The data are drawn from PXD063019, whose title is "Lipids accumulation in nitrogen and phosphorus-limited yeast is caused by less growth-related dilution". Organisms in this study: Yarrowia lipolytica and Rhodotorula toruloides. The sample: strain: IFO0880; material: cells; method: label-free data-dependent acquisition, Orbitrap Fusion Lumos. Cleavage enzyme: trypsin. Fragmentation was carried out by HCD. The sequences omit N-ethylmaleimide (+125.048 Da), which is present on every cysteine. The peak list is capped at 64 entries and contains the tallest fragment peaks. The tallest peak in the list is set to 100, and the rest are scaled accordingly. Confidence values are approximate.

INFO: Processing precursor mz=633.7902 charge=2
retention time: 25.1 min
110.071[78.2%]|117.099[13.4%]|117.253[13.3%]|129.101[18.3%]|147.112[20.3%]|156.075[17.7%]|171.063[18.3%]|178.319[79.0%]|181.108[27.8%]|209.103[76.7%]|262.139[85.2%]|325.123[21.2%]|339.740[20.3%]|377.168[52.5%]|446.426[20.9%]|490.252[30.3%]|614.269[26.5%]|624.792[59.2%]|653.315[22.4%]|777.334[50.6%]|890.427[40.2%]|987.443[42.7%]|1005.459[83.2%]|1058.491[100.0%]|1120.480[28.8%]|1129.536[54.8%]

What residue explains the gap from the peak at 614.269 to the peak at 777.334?
The spacing of 163.065 matches tyrosine (Y), whose residue mass is 163.063.

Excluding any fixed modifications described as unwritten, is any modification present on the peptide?
Yes, it is modified: deamidation on N9.

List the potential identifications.
HAAGNYYIN(+0.98)DK, 99%

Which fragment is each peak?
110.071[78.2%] immonium H|117.099[13.4%] ?|117.253[13.3%] ?|129.101[18.3%] y1-H2O|147.112[20.3%] y1|156.075[17.7%] ?|171.063[18.3%] ?|178.319[79.0%] ?|181.108[27.8%] a2|209.103[76.7%] b2|262.139[85.2%] y2|325.123[21.2%] ?|339.740[20.3%] ?|377.168[52.5%] y3|446.426[20.9%] ?|490.252[30.3%] y4|614.269[26.5%] b6|624.792[59.2%] p-H2O++|653.315[22.4%] y5|777.334[50.6%] b7|890.427[40.2%] b8|987.443[42.7%] y8|1005.459[83.2%] b9|1058.491[100.0%] y9|1120.480[28.8%] b10|1129.536[54.8%] y10

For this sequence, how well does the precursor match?
Theoretical m/z 633.7911; mass error -1.4 ppm.